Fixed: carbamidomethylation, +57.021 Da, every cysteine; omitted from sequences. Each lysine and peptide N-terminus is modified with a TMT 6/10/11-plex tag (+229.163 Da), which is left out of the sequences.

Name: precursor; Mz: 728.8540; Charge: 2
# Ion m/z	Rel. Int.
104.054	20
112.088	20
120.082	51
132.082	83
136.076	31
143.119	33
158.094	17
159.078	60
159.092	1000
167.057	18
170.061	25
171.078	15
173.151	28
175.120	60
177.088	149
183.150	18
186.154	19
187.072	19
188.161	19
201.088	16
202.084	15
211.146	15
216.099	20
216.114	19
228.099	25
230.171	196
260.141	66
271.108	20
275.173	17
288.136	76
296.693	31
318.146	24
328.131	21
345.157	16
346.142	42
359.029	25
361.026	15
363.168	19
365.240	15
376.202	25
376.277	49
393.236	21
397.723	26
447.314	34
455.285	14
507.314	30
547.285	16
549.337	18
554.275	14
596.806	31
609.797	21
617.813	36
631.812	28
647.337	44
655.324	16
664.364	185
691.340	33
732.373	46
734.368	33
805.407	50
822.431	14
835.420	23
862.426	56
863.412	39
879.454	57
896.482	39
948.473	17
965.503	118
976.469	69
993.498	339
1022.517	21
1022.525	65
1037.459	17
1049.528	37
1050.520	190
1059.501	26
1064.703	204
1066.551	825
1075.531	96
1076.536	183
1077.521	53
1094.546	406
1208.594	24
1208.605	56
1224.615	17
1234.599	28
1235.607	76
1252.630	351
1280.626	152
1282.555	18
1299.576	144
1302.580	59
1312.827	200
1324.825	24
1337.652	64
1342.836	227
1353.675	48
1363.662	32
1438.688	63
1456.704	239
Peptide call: YRDSAGNTWTG, near certain
Modifications: only the fixed ones
Error: -0.8 ppm
Matched intensity: 61%
Backbone bonds with an ion: 9 of 10
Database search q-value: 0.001
Protein: H-NS histone family protein (H16_B0227, Q0K4P6)
Organism: Cupriavidus necator
Observed mass: 1455.693 Da
Specificity: one end was not made by the enzyme
What each peak is:
immonium W 159.092
a8 1066.551
b8 1094.546
a9 1252.630
b7 993.498
p 1456.704
whole tag 230.171
b3 664.364
b8-H2O 1076.536
b9 1280.626
y2 177.088
a7 965.503
b7-NH3 976.469
y2-H2O 159.078
b6 879.454
b6-NH3 862.426
b8-NH3 1077.521
b5-NH3 805.407
b3-NH3 647.337
b4-NH3 734.368
b10(2+) 691.340
b10-H2O 1363.662
immonium Y 136.076
b9-H2O(2+) 631.812
b1 393.236
int SAG 216.099
immonium R-NH3 112.088
y3 363.168
b2 549.337
y3-H2O 345.157
a1 365.240
b5 822.431

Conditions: Sample species: Cupriavidus necator H16. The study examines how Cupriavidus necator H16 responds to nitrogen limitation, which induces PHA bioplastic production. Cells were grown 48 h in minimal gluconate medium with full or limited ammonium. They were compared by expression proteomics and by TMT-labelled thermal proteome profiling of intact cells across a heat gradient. The sample: strain: H16; material: cells. Proteins were subjected to digestion with trypsin. Which instrument? Q Exactive. Fragments with a clear isotope pattern were recalculated as singly charged ions.